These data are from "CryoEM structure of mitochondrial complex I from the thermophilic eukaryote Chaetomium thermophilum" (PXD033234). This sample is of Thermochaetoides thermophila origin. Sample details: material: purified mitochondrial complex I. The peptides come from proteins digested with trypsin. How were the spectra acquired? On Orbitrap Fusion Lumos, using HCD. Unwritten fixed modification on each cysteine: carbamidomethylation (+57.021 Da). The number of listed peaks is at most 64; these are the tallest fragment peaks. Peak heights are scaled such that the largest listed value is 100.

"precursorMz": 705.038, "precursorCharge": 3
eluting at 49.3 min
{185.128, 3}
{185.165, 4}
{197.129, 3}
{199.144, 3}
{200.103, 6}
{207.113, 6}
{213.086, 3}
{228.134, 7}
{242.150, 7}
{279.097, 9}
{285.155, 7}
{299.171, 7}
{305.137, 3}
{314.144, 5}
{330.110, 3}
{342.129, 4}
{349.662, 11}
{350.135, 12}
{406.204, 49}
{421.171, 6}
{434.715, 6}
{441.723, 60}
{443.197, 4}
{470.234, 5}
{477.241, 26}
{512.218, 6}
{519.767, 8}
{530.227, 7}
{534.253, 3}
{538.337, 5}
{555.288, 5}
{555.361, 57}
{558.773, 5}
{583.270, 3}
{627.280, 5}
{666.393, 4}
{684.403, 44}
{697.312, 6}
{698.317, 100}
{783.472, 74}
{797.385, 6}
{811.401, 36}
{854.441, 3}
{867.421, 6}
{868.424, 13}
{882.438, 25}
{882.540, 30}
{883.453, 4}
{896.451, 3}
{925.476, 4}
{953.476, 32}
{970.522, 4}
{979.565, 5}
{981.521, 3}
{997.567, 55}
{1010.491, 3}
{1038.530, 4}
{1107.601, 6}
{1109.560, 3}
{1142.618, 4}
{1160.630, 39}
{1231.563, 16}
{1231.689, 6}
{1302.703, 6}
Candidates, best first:
1. M[Oxidation]AE[Dehydrated]ISPALAAYDVVEPVALR	more likely than not, 70%
2. M[Oxidation]AEIS[Dehydrated]PALAAYDVVEPVALR	less likely, 15%
Localization is not certain.
Protein: NADH-ubiquinone oxidoreductase 78 kDa subunit, mitochondrial (CTHT_0005960, G0RYA1)
Peak assignments (first sequence):
555.36,y5
684.40,y6 +E
783.47,y7 +V
882.54,y8 +V
997.57,y9 +D
1160.63,y10 +Y
1302.70,y12 +AA
330.11,b3 +M[Oxidation]AE[Dehydrated]
443.20,b4 +I
530.23,b5 +S
627.28,b6 +P
698.32,b7 +A
811.40,b8 +L
882.44,b9 +A
953.48,b10 +A
1231.56,b12 +YD
538.34,y5-NH3
666.39,y6-H2O
979.57,y9-H2O
1142.62,y10-H2O
512.22,b5-H2O
854.44,a9
925.48,a10
185.13,int. AL
197.13,int. PV
199.14,int. VV
279.10,int. YD
350.14,int. AYD
421.17,int. AAYD